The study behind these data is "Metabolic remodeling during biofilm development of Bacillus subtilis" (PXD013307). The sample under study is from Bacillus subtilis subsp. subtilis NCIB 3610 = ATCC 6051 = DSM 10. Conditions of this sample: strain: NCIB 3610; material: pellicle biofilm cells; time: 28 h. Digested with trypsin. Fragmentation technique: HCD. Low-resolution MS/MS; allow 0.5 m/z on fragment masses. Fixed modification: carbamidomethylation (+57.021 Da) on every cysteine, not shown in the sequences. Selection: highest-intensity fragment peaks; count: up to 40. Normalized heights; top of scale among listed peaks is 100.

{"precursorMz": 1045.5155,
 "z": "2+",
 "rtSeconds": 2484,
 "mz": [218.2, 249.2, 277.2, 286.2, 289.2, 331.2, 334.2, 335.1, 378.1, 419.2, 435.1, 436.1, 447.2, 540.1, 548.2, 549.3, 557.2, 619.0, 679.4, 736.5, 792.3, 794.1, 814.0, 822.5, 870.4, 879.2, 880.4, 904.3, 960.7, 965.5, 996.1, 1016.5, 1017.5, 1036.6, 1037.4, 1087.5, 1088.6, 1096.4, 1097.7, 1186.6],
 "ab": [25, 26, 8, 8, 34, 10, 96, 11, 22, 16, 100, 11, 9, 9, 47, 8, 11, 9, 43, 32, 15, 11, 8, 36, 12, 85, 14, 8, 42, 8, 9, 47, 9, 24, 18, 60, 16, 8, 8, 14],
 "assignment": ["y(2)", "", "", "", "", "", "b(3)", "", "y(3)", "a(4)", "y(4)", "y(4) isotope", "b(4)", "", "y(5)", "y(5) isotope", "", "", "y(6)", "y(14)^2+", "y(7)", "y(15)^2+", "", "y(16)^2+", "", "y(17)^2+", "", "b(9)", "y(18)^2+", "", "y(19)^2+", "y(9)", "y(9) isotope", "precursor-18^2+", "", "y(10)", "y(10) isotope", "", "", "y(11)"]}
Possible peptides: {"VAYIGDGNNVAHSLMIGCAK": "99%"}
Molecular formula: C89H144N26O28S2; Explained intensity: 80%; Backbone bonds with an ion: 15 of 19; Species: Bacillus subtilis; Residues the ladder does not order: G7-N9, H12-S13, A19-K20